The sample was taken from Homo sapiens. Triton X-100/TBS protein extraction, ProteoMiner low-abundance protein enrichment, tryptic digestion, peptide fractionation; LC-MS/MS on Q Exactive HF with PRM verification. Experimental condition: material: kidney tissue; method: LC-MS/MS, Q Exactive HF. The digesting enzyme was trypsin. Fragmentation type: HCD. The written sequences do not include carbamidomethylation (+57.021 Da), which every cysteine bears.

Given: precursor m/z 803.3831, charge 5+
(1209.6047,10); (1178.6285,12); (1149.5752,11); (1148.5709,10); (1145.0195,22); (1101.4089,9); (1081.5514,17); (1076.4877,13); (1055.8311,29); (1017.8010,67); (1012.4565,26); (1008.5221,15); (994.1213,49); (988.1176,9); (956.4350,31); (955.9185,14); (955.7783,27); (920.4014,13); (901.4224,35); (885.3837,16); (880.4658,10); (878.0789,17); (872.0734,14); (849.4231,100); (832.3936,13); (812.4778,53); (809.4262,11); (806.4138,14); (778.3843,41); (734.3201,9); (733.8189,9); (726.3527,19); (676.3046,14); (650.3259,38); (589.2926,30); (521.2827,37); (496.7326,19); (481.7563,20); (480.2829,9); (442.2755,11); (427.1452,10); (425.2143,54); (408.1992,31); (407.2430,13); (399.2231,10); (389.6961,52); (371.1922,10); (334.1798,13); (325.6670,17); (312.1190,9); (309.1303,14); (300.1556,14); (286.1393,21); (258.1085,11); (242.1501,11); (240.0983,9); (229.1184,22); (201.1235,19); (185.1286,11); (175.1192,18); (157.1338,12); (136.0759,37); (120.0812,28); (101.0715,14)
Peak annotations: {"immonium Q": 101.0715, "immonium Y": 136.0759, "internal-AL-CO": 157.1338, "y1": 175.1192, "internal-AL": 185.1286, "internal-ID-CO": 201.1235, "internal-ID": 229.1184, "internal-EQ-H2O": 240.0983, "internal-QL": 242.1501, "internal-EQ": 258.1085, "internal-LAD": 300.1556, "b2": 309.1303, "b5²⁺": 325.6670, "internal-LEQ": 371.1922, "b6²⁺": 389.6961, "b3": 408.1992, "b7²⁺": 425.2143, "b8²⁺": 481.7563, "y8²⁺": 496.7326, "b4": 521.2827, "y5": 589.2926, "b5": 650.3259, "y11²⁺": 676.3046, "y6": 726.3527, "y12²⁺": 733.8189, "y12²⁺ iso1": 734.3201, "b6": 778.3843, "b7-NH3": 832.3936, "b7": 849.4231, "y24³⁺": 901.4224, "y16²⁺": 920.4014, "y25³⁺": 955.7783, "y17²⁺": 955.9185, "y26³⁺": 994.1213, "y18²⁺": 1012.4565, "y27³⁺": 1017.8010, "y19²⁺": 1076.4877, "y20²⁺": 1145.0195, "b10": 1148.5709, "b10 iso1": 1149.5752}
Call: [Carbamyl]-HQVLEQALADYAQTIHQLAASSQDMIDHEHPESTR
Confidence in the match: 0.99
Molecular formula: C169H262N52O60S
Matched intensity: 72%
Protein: Spectrin beta chain, non-erythrocytic 2 (SPTBN2, O15020)
Residues: 1630-1664
Protein's organism: Homo sapiens